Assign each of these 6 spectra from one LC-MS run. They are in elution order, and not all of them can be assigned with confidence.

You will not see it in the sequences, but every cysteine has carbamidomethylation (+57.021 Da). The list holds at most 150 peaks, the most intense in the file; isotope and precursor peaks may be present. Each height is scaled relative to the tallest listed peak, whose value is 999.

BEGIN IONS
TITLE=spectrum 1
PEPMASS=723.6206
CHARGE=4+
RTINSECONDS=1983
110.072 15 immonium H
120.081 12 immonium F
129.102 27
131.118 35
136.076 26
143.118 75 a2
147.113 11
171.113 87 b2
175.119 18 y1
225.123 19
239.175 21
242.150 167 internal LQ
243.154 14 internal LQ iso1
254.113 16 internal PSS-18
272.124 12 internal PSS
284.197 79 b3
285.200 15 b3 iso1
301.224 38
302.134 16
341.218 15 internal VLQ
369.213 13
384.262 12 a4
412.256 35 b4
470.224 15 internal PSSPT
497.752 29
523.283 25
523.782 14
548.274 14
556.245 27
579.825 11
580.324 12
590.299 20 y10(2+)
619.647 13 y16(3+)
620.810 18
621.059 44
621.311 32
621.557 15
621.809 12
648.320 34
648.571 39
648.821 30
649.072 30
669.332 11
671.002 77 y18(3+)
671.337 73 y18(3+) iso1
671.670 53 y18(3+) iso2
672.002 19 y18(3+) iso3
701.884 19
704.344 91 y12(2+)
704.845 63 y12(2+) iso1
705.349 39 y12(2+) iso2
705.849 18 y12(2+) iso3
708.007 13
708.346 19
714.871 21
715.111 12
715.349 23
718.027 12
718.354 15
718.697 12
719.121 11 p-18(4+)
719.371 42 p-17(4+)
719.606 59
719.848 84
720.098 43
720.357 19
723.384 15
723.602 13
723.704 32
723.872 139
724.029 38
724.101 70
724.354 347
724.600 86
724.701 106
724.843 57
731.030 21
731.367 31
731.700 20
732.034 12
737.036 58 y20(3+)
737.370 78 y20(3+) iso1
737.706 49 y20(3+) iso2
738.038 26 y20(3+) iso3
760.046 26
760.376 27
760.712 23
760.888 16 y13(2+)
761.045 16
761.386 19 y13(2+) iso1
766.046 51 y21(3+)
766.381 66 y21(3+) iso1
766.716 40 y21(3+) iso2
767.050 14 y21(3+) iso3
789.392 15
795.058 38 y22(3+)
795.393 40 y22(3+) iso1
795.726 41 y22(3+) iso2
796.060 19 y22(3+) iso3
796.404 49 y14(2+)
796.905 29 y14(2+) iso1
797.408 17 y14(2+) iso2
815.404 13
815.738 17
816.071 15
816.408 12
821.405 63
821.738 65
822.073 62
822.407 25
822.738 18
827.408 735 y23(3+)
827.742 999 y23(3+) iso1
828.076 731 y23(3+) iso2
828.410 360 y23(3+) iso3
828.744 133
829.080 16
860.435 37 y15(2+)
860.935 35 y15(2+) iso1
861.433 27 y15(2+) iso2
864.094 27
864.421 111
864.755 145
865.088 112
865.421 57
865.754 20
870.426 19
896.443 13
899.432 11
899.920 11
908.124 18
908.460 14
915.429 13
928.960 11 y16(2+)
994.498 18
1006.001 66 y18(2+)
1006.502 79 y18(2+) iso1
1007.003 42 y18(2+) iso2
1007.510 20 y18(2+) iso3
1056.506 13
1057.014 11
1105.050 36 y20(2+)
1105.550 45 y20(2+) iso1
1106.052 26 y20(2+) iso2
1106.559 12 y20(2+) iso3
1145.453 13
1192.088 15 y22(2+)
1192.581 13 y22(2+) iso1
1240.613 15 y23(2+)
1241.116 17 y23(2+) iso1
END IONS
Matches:
- AVLQPSSPTPGHQALPMPSSFSQRQSR (near certain)
Calculated monoisotopic mass: 2890.4508 Da | Precursor mass error: +0.9 ppm

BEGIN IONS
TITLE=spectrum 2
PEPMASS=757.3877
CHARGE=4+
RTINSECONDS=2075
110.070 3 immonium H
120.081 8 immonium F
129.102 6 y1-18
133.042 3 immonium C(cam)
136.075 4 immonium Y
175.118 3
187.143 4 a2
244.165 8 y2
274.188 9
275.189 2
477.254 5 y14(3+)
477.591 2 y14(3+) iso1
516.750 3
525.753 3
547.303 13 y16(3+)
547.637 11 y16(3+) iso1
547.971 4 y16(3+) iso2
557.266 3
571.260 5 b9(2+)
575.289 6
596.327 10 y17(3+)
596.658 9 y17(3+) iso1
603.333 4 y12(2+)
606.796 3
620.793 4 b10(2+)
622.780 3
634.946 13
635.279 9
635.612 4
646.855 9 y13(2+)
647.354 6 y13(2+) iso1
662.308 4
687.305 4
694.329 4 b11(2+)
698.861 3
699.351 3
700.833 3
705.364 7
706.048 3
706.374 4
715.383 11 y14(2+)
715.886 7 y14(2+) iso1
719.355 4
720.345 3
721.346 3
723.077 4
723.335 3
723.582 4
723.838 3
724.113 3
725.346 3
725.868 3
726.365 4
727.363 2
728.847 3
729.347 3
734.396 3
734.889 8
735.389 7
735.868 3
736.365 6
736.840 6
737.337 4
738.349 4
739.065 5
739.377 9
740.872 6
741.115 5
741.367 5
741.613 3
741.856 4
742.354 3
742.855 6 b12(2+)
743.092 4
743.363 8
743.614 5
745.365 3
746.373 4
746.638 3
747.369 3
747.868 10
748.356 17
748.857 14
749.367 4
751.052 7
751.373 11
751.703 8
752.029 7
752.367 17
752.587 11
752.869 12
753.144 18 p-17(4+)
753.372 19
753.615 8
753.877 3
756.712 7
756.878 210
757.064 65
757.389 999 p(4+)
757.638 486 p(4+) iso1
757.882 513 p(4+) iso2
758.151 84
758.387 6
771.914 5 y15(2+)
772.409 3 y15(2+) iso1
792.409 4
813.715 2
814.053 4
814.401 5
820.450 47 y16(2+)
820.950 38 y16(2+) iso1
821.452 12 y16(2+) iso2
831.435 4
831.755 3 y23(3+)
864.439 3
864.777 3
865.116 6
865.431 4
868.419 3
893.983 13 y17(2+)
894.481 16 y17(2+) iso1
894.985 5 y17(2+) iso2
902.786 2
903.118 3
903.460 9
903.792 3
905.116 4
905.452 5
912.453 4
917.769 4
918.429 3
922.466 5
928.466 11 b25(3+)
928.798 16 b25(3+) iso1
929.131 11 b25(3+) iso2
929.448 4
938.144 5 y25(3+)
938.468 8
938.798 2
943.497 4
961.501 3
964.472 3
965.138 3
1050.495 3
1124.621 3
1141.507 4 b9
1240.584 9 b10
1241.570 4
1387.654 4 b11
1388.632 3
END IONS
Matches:
- TLYRSLCSCVFPLHSPTRPPSPASAPK (very likely)
Calculated monoisotopic mass: 3025.5266 Da | Precursor mass error: -1.6 ppm

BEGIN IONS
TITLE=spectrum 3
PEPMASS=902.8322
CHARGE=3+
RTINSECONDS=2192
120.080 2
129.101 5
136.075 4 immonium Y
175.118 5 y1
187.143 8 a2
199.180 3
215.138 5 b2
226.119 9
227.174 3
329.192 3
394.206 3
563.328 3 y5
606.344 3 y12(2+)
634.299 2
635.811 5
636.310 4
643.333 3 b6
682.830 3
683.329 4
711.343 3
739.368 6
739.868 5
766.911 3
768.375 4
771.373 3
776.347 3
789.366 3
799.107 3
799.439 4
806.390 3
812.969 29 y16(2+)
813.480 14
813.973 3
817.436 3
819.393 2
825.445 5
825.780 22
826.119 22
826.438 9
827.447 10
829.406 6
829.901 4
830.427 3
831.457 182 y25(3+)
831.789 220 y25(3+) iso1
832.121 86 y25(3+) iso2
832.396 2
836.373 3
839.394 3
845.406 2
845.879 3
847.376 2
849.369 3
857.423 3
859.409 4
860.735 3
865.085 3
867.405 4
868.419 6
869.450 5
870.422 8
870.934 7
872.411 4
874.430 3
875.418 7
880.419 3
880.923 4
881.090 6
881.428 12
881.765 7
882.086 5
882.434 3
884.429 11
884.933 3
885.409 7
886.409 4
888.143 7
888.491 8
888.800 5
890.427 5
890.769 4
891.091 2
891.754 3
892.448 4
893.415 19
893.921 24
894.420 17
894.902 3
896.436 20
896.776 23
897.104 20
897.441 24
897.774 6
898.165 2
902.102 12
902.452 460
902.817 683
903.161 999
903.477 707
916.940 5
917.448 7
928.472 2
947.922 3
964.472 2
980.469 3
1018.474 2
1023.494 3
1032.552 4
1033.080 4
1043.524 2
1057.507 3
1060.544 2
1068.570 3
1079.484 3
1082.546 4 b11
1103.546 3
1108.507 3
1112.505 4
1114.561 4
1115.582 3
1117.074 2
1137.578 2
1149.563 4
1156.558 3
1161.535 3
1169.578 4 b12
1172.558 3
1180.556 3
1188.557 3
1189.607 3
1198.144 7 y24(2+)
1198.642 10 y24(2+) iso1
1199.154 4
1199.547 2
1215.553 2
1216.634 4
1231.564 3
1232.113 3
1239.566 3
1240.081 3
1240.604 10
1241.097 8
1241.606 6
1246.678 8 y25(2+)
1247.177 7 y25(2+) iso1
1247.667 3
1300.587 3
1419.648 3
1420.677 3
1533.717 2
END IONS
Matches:
- TLPPYAGPGLDSGLRPRGAPLGPPPPR (very likely)
Calculated monoisotopic mass: 2705.4766 Da | Precursor mass error: -0.7 ppm

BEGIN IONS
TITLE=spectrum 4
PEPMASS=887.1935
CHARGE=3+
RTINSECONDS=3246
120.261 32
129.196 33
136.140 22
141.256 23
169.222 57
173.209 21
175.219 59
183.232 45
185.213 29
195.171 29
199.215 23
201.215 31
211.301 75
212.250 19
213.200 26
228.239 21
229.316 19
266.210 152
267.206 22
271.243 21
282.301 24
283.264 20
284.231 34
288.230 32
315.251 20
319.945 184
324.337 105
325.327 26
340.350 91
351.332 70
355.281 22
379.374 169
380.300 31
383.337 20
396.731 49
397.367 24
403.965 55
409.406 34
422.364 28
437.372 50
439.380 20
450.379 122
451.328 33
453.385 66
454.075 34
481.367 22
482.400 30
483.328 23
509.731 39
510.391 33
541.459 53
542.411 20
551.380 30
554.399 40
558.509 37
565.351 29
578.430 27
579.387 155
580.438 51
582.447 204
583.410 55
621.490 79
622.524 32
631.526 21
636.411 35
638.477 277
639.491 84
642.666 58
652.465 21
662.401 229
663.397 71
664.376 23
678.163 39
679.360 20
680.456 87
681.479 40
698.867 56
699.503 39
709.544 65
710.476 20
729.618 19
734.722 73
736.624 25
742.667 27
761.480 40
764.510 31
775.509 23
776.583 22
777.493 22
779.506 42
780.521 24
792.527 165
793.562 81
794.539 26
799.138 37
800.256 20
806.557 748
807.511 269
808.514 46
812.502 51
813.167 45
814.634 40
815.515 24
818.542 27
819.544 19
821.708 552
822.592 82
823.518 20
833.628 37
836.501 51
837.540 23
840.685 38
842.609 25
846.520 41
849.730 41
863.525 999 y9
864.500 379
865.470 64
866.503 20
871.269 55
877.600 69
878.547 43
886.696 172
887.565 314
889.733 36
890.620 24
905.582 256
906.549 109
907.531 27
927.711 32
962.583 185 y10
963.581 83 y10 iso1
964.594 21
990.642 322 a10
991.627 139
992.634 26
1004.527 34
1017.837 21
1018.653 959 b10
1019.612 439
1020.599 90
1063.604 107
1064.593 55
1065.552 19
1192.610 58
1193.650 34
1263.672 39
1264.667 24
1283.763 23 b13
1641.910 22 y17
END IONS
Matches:
- ARSPAVPLLLPPALAETVGPAPPGVLR (toss-up)

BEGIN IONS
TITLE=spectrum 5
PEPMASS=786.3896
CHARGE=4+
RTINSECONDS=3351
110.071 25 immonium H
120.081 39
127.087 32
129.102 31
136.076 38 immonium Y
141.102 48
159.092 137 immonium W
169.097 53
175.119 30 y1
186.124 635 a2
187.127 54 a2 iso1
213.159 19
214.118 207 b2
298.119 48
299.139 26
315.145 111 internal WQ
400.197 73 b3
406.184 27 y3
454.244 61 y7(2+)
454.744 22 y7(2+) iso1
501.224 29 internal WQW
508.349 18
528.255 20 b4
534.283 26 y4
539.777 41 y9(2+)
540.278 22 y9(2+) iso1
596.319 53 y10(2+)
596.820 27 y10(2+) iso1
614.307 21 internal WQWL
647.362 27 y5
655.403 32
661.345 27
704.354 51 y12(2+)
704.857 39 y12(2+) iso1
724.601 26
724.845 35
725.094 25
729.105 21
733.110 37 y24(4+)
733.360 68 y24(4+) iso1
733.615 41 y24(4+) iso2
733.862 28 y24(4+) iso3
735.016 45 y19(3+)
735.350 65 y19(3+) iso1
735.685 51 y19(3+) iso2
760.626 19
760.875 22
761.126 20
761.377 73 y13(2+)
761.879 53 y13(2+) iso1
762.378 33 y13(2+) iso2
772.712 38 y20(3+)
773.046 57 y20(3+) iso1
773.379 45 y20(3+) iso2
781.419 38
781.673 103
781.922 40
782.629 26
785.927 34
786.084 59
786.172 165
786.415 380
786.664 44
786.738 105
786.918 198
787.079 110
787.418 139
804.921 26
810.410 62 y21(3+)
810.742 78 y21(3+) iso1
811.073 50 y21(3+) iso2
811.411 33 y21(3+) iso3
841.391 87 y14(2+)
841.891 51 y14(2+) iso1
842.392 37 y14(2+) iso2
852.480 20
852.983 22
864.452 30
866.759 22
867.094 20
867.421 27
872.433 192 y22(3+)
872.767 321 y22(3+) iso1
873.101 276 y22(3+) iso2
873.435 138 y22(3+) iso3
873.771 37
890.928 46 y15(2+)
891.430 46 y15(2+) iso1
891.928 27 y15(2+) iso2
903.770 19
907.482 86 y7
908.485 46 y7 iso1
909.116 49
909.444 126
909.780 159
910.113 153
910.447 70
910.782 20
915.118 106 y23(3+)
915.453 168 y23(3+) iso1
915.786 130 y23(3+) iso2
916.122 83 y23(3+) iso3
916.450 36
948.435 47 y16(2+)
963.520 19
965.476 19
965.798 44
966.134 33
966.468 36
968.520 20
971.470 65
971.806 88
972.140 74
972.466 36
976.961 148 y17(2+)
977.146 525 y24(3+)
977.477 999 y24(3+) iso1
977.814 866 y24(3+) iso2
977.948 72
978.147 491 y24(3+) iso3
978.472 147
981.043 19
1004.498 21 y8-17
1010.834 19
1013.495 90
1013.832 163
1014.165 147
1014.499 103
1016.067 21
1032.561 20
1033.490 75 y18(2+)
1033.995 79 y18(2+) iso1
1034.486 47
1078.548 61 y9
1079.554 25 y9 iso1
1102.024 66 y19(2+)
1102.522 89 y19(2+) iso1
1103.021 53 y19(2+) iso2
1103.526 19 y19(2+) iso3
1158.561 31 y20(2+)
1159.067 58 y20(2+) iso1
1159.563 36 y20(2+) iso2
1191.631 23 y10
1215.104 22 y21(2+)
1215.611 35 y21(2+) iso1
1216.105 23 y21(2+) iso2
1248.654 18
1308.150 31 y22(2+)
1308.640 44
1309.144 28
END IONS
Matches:
- NVWQWLLHIGDVCNSELGNPYLKCAR (near certain)
Calculated monoisotopic mass: 3141.5277 Da | Precursor mass error: +0.5 ppm

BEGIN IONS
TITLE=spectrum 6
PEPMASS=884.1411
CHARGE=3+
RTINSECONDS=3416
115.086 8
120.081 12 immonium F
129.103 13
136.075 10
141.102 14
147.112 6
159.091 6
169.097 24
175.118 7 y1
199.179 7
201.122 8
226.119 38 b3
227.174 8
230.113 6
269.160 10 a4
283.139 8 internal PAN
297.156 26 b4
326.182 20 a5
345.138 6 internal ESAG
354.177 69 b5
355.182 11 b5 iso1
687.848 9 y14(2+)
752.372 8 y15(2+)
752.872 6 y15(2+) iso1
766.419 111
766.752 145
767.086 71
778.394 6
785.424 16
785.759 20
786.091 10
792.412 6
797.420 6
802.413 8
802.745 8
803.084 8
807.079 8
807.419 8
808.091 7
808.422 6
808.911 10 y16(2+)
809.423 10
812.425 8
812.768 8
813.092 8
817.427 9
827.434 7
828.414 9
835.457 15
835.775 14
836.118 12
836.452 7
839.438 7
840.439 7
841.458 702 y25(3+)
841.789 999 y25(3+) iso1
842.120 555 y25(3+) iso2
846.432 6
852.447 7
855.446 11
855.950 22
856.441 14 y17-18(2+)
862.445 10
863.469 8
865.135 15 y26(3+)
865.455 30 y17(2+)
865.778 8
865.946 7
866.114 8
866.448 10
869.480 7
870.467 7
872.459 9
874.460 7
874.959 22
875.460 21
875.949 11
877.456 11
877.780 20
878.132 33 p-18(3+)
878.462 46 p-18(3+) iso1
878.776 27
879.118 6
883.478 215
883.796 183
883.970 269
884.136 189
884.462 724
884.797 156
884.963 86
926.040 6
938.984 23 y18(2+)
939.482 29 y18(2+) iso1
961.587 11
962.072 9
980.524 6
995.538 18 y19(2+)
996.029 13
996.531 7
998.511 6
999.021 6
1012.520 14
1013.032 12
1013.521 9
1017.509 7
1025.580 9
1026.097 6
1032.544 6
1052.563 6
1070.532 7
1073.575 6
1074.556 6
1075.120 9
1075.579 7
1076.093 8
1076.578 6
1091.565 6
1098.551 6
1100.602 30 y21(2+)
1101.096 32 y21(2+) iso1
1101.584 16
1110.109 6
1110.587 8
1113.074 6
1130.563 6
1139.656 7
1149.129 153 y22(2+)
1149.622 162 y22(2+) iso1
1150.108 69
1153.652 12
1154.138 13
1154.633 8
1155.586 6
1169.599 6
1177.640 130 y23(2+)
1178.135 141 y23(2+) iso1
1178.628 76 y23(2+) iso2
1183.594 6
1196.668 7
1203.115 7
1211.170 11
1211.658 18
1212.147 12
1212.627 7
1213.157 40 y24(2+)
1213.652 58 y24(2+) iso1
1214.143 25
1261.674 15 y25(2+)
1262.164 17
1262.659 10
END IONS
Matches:
- GAPAGPPLLFLLEAGAFRESAGAPANR (very likely)
Calculated monoisotopic mass: 2649.4027 Da | Precursor mass error: -0.5 ppm

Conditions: The sample: run type: standard. The method of fragmentation was HCD. Material: synthetic peptides.